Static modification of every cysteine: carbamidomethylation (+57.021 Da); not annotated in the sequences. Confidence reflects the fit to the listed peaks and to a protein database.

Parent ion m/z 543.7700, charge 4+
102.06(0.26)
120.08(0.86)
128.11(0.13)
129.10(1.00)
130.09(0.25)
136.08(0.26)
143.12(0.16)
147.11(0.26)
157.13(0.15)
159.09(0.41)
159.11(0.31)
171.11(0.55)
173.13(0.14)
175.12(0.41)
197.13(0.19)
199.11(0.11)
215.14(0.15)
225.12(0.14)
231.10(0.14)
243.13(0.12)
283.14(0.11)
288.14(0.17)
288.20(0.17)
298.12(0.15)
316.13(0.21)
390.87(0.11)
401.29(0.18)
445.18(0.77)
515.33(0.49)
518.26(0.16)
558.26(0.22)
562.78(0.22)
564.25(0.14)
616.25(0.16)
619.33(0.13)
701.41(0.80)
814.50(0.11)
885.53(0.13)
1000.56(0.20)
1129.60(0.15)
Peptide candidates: {"(ac)-CLELFTELAEDKENYKK": "probable"}
Calculated monoisotopic mass: 2171.0456 Da | Backbone bonds with an ion: 6 of 16 | Protein: Heat shock protein HSP 90-alpha (HSP90AA1, P07900) | Taxon: Homo sapiens | Residues whose order the peaks leave open: C1-L2, F5-E7, A9-K16
Annotation: 102.06 is Imm-E; 120.08 is Imm-F; 129.10 is y1-H2O; 130.09 is y1-NH3; 136.08 is Imm-Y; 147.11 is y1; 288.14 is a2; 298.12 is b2-H2O; 316.13 is b2; 445.18 is b3; 518.26 is y8-H2O++; 558.26 is b4; 562.78 is y9++; 619.33 is y10++

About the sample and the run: This sample is of Homo sapiens origin. Sample details: material: ejaculated spermatozoa. The peptides come from proteins digested with trypsin. The fragments were produced by HCD.